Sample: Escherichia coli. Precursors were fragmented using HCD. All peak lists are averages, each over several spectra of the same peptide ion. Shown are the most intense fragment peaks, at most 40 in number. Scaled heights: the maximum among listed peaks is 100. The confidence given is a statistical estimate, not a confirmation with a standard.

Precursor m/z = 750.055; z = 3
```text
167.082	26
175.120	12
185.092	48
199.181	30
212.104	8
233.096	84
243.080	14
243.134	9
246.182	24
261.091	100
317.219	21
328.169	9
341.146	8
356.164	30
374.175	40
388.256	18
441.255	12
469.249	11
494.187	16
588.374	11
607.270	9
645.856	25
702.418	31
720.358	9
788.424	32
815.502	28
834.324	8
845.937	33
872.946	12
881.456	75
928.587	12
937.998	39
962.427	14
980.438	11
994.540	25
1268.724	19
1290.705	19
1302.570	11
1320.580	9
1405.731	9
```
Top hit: EMLIADGIDPNELLNSLAAVK + a sodium ion in place of a proton (+21.982 Da) (site open)
Confidence: 99%
Runners-up: n/a
Source protein: DNA-binding protein H-NS (hns, P0ACF8); Residues: 63-83; Taxon: Escherichia coli
Annotation: 261.091: b(2)+; 233.096: a(2)+; 881.456: y(17)++; 374.175: b(3)+; 937.998: y(18)++; 845.937: y(16)++; 788.424: y(15)++; 702.418: y(7)+; 356.164: b(3)-H2O+; 815.502: y(8)+; 645.856: y(12)++; 994.540: y(19)++; 246.182: y(2)+; 317.219: y(3)+; 1290.705: y(12)+; 388.256: y(4)+; 243.080: b(2)-H2O+; 928.587: y(9)+; 872.946: y(17)-NH3++; 469.249: b(4)-H2O+; 588.374: y(6)+; 1302.570: b(12)-H2O+; 1405.731: y(13)+; 1320.580: b(12)+; 212.104: int(PN)